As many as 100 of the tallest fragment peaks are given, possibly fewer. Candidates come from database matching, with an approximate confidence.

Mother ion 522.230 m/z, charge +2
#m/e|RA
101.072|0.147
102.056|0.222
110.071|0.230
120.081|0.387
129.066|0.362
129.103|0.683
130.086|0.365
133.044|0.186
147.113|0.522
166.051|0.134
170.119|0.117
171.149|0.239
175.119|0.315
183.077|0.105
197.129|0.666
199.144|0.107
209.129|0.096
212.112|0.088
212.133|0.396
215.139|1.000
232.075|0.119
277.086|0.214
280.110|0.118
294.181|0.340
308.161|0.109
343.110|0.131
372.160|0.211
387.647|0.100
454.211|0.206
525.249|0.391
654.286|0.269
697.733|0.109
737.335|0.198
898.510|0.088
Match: EIM[+15.9949]EAC[+57.0215]FK
Chance of being right: 0.99
PTMs: oxidation on M3 and carbamidomethylation on C6; Formula: C44H70N10O15S2; Monoisotopic mass: 1042.4464 Da; Explained intensity: 57%; Cleavages seen: 5 of 7; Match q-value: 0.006; From protein: ABC transporter substrate-binding protein (H16_A3688, Q0K5H6); Location: 321-328; Species: Cupriavidus necator; Observed mass: 1042.445 Da; Order not fixed by the main ion series: E1-M3
Peak assignments:
a1: 102.056
Imm-F: 120.081
y1-H2O: 129.103
y1-NH3: 130.086
Imm-C(cam): 133.044
y1: 147.113
a2: 215.139
int AC[+57.0215]: 232.075
int M[+15.9949]E: 277.086
y2: 294.181
b3-H2O: 372.160
y3: 454.211
y4: 525.249
y5: 654.286

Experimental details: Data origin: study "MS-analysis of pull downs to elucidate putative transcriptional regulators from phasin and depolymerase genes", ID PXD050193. The sample is from Cupriavidus necator H16. Experimental condition: strain: Re2058/pCB113 (derived from H16); material: promoter pull-down eluate from crude protein extract; medium: mineral salts medium with canola oil and urea; treatment: promoter DNA pull-down. Digestion enzyme: trypsin. The instrument was Q Exactive HF. Fragment peaks have been charge-reduced to 1+ wherever their charge could be determined.